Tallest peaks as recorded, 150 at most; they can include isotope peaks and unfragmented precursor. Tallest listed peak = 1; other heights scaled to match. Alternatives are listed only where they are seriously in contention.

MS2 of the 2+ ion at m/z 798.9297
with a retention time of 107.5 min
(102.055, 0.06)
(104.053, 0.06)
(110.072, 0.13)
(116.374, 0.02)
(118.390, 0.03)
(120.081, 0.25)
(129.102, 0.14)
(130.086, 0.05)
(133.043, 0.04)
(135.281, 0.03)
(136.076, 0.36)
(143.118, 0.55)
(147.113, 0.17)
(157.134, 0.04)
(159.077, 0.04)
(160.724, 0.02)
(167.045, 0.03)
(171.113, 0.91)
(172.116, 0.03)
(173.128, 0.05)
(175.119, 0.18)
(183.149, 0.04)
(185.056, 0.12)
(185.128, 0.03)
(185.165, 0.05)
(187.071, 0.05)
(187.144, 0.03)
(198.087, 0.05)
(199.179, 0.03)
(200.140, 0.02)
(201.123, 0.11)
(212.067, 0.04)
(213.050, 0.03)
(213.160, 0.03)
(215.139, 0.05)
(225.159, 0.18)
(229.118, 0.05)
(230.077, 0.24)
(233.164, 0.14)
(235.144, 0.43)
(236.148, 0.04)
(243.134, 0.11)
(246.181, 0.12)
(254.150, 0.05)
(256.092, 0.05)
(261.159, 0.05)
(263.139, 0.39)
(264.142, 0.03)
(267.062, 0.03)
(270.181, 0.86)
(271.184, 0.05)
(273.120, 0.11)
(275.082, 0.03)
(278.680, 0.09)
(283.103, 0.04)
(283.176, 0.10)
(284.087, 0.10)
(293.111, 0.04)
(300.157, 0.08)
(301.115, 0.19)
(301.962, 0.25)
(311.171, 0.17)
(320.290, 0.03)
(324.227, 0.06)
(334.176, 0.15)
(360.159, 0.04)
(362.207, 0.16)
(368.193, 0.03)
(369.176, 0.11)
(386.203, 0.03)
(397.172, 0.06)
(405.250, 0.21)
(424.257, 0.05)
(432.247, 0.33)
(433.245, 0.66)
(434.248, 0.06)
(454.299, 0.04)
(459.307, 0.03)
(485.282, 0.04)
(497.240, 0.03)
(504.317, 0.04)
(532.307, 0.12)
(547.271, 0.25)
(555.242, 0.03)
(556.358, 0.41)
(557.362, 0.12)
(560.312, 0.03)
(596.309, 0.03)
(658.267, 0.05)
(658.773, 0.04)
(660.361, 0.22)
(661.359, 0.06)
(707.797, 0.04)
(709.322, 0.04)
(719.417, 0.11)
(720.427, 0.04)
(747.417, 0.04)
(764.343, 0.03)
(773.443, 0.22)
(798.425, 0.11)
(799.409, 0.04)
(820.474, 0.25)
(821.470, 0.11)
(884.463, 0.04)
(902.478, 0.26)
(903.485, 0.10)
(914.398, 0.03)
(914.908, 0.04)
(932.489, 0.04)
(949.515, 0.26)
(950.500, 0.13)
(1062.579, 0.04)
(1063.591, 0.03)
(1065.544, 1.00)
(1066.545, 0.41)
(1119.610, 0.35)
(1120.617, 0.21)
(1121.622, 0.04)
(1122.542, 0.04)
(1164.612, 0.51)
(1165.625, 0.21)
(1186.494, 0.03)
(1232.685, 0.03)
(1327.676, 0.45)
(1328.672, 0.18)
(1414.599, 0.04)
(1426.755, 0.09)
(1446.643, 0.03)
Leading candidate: AVVYVYELIDGEVK [99%]
Chemical formula: C75H117N15O23; Monoisotopic mass: 1595.8447 Da; Explained intensity: 60%; Bond coverage: 11 of 13; Source protein: Vacuolar protein sorting-associated protein 29 (VPS29, Q9STT2); Taxon: Arabidopsis thaliana
Identified fragments: 147.11: y1, 246.18: y2, 432.25: y4, 547.27: y5, 660.36: y6, 773.44: y7, 902.48: y8, 1065.54: y9, 1164.61: y10, 1327.68: y11, 1426.76: y12, 171.11: b2, 270.18: b3, 433.25: b4, 532.31: b5, 129.10: y1-H2O, 130.09: y1-NH3, 884.46: y8-H2O, 143.12: a2, 405.25: a4, 504.32: a5, 159.08: int GE-CO, 187.07: int GE, 201.12: int ID-CO, 215.14: int EL-CO, 229.12: int ID, 235.14: int VY-CO, 243.13: int EL, 263.14: int VY, 293.11: int YE, 362.21: int VVY, 555.24: int YVYE, 102.06: immonium E, 136.08: immonium Y, 172.12: b2 iso1, 236.15: int VY-CO iso1, 264.14: int VY iso1, 271.18: b3 iso1, 434.25: b4 iso1, 661.36: y6 iso1, 903.49: y8 iso1, 1066.55: y9 iso1, 1165.63: y10 iso1, 1328.67: y11 iso1

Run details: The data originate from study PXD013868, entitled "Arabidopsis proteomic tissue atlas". Species sampled: Arabidopsis thaliana. Proteins were subjected to digestion with trypsin. Instrument used: Q Exactive HF. Fragmentation used: HCD.